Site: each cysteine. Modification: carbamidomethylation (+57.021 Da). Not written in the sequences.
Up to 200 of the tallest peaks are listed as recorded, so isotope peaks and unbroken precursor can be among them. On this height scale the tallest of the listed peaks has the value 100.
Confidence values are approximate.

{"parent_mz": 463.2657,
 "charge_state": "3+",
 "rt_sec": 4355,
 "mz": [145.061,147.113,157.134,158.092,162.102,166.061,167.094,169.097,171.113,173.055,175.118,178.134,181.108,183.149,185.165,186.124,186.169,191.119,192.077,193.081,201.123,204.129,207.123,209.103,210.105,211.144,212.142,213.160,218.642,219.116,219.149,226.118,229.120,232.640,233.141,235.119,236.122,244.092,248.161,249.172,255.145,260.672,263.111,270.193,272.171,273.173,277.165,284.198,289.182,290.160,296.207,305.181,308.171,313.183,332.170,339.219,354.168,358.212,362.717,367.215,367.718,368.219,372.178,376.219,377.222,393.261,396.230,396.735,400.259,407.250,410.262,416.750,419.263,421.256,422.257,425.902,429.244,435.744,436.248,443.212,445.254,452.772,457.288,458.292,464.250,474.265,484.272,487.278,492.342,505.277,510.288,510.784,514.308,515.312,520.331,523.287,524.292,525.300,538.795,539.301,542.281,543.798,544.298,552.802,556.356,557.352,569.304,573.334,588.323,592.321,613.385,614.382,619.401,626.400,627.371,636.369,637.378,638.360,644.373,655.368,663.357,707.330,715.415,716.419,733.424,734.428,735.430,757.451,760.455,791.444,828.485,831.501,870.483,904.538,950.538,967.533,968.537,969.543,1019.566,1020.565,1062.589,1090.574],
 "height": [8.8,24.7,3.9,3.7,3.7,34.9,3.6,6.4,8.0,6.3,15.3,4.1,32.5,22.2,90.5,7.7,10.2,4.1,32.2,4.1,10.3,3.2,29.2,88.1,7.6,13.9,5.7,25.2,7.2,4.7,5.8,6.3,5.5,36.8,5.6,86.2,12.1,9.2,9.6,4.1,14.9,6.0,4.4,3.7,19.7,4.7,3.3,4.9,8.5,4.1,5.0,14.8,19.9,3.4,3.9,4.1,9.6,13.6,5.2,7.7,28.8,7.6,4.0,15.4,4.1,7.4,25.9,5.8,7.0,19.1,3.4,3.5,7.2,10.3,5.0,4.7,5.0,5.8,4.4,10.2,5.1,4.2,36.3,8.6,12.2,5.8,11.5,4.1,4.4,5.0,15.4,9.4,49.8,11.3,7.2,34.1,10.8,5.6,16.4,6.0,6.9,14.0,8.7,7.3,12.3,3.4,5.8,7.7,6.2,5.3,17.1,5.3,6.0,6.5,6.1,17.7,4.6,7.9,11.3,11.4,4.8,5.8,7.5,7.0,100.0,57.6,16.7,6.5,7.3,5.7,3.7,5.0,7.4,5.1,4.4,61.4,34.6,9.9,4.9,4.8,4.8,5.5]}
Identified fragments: 147.113 = y1, 248.161 = y2, 305.181 = y3, 376.219 = y4, 523.287 = y5, 636.369 = y6, 733.424 = y7, 367.215 = y7++, 870.483 = y8, 435.744 = y8++, 967.533 = y9, 484.272 = y9++, 552.802 = y10++, 588.323 = y11++, 213.160 = b2, 284.198 = b3, 421.256 = b4, 655.368 = b6, 358.212 = y4-H2O, 505.277 = y5-H2O, 715.415 = y7-H2O, 543.798 = y10-H2O++, 185.165 = a2, 393.261 = a4, 627.371 = a6, 308.171 = int. VAH, 332.170 = int. PHP, 372.178 = int. HPH, 443.212 = int. AHPH, 445.254 = int. PHPL, 592.321 = int. PHPLF, 663.357 = int. PHPLFA, 186.169 = a2 M+1, 377.222 = y4 M+1, 422.257 = b4 M+1, 436.248 = y8++ M+1, 524.292 = y5 M+1, 525.300 = y5 M+2, 544.298 = y10-H2O++ M+1, 637.378 = y6 M+1, 716.419 = y7-H2O M+1, 734.428 = y7 M+1, 735.430 = y7 M+2, 968.537 = y9 M+1, 969.543 = y9 M+2
ID: LVAHPHPLFAGTK
Reliability: 99%
PTMs: none
Theoretical neutral mass: 1386.7772 Da
Precursor mass error: -1.4 ppm
Intensity explained: 41%
Cleavages seen: 11 of 12
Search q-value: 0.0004
Source protein: Hydrolase of the alpha/beta superfamily (Rmet_0226, Q1LRW4)
Location: 34-46
Species: Cupriavidus metallidurans
Observed mass: 1386.775 Da
Peptide ends: one end was not made by the enzyme
Residues the ladder does not order: L1-V2

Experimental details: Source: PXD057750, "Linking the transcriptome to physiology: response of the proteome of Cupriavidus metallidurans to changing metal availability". In terms of species, the sample is from Cupriavidus metallidurans CH34. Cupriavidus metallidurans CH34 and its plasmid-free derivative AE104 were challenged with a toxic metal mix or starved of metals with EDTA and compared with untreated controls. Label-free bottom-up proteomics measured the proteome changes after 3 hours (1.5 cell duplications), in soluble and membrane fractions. The enzyme used for digestion was trypsin. Note that the data were acquired on Orbitrap Exploris 480 with HCD fragmentation.